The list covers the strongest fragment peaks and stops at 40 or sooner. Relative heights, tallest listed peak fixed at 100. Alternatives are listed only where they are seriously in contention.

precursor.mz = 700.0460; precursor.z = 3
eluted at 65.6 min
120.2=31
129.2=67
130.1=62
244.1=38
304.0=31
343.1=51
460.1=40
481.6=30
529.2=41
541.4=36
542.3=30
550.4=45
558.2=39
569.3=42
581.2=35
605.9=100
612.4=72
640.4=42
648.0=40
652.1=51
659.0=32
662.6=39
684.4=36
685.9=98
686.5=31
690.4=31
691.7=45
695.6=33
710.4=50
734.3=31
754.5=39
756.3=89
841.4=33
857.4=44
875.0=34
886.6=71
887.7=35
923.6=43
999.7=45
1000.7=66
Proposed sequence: (carb)-TSDLKPAMLVLDQDGKPVK
Match confidence: 30%
Other candidates: TSDLK(carb)PAMLVLDQDGKPVK - 5%
Measured neutral mass: 2097.116 Da
Labelled peaks under the best match:
129.2 → y(1)-H2O
460.1 → b(4)
756.3 → b(7) or y(14)^2
886.6 → y(8)
887.7 → y(8) isotope
999.7 → y(9)

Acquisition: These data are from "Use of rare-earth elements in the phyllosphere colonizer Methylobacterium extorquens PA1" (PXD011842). Source organism: Methylorubrum extorquens PA1. Sample details: strain: PA1; material: bacterial cells. Digestion was done with trypsin. The mass spectrometer used was Orbitrap Fusion, with HCD as the fragmentation method. Expect fragment mass errors of up to 0.5 m/z.